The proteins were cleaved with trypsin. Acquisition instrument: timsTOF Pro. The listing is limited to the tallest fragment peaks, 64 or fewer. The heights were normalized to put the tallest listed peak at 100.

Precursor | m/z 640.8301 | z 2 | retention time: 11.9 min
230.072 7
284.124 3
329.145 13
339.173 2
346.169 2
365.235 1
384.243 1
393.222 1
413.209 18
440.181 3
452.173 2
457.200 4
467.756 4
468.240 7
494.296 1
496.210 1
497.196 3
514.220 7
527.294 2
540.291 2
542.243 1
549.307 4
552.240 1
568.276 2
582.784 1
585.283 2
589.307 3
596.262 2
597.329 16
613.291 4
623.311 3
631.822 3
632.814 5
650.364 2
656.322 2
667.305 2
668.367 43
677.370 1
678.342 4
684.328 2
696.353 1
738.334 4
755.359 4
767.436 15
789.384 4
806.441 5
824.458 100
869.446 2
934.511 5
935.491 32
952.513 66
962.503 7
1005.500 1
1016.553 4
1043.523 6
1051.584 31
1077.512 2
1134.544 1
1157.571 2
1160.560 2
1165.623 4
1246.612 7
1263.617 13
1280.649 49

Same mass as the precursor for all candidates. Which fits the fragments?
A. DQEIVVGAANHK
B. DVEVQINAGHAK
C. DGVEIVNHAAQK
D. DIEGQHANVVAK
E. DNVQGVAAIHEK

E, sequence DNVQGVAAIHEK.

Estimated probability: 99%
Annotated peaks:
mz,ion
230.07,b2
329.15,b3
393.22,int. AAIH
413.21,y3
440.18,b4-NH3
457.20,b4
467.76,y9-H2O++
468.24,y9-NH3++
496.21,b5-H2O
497.20,b5-NH3
514.22,b5
596.26,b6-NH3
597.33,y5
613.29,b6
631.82,p-H2O++
650.36,y6-H2O
667.31,b7-NH3
668.37,y6
684.33,b7
738.33,b8-NH3
755.36,b8
767.44,y7
806.44,y8-H2O
824.46,y8
934.51,y9-H2O
935.49,y9-NH3
952.51,y9
1005.50,b10
1051.58,y10
1134.54,b11
1165.62,y11
1280.65,p